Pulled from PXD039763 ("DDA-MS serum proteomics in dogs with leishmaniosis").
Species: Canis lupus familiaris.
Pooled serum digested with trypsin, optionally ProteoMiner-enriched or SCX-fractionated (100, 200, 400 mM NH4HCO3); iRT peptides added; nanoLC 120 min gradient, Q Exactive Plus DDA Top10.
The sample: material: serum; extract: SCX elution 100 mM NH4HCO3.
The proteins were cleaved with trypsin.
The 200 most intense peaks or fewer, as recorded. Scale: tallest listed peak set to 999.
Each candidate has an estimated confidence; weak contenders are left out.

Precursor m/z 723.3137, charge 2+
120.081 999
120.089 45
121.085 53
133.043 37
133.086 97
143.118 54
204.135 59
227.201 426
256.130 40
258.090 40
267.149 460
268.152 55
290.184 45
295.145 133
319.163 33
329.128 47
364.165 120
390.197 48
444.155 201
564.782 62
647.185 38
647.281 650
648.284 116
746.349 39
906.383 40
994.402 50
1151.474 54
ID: FFSASC(cam)VPC(cam)ADGK
Assignment confidence: 99%
PTMs: carbamidomethylation on C6 and carbamidomethylation on C9; Molecular formula: C62H92N16O20S2; Precursor mass error: +0.9 ppm; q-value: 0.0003; Organism: Canis lupus; Order not shown by the fragments: S3-S5, P8-C9, G12-K13
Peak identities:
mz,ion
120.081,imm F
647.281,y6+
267.149,a2+
444.155,internal PC(cam)AD
295.145,b2+
364.165,b3-H2O+
648.284,y6+ isotope
204.135,y2+
268.152,a2+ isotope
1151.474,y11+
121.085,imm F isotope
390.197,y4+
329.128,internal PC(cam)A
258.090,internal PC(cam)
906.383,y8+
746.349,y7+
133.043,imm C(cam)
319.163,y3+